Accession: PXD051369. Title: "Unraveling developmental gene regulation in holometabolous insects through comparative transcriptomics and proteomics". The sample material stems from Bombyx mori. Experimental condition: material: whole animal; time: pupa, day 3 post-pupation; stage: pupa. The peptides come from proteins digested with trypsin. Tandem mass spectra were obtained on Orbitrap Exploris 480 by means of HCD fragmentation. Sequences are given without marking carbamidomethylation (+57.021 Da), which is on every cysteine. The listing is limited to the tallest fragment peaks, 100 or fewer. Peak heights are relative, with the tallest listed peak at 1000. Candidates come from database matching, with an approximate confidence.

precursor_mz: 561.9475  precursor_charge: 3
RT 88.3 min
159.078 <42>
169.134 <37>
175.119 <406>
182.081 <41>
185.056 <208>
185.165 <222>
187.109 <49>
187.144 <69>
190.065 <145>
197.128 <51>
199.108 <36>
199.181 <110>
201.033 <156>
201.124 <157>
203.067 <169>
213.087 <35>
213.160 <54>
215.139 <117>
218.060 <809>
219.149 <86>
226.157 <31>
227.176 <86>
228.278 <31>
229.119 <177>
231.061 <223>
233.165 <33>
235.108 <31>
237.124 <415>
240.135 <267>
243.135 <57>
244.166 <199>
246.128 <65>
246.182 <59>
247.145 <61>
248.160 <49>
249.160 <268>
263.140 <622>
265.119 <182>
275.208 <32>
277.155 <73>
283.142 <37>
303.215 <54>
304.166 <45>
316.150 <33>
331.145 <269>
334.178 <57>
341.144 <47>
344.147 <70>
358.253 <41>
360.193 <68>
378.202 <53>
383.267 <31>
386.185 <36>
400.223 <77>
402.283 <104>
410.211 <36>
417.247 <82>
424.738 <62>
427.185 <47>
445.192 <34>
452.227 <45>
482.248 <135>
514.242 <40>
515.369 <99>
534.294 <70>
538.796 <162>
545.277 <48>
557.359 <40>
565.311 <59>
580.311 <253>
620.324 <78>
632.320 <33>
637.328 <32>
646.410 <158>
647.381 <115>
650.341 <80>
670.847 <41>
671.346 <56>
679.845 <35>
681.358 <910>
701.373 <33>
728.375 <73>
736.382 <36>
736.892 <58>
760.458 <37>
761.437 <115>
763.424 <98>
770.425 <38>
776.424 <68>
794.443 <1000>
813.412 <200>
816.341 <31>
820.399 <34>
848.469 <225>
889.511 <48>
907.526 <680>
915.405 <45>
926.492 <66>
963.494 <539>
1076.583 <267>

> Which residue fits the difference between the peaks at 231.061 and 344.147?
The difference is 113.086, which corresponds to leucine or isoleucine (L/I), residue mass 113.084.

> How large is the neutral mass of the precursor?
That works out to 1682.821 Da: (m/z − 1.00728) × 3.

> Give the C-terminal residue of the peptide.
Residue: arginine (R).

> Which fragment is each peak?
y1 +R 175.119, y2 +K 303.215, y3 +V 402.283, y4 +L 515.369, y5 +M 646.410, y6 +D 761.437, y7 +S 848.469, y7^2 424.738, y8 +D 963.494, y8^2 482.248, y9 +L 1076.583, y9^2 538.796, y10^2 +Y 620.324, y11^2 +T 670.847, b2 +DD 231.061, b3 +L 344.147, b4 +T 445.192, b4-18 427.185, a2 203.067, a3 316.150, int(LTY-18) 360.193, int(LTY) 378.202, y11^2 isotope 671.346

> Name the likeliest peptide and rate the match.
- DDLTYLDSDMLVKR (prob. 0.99)

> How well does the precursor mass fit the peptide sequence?
Expected m/z 561.9468; deviation +1.3 ppm.

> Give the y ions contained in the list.
y1, y2, y3, y4, y5, y6, y7, y8, y9, y10 and y11.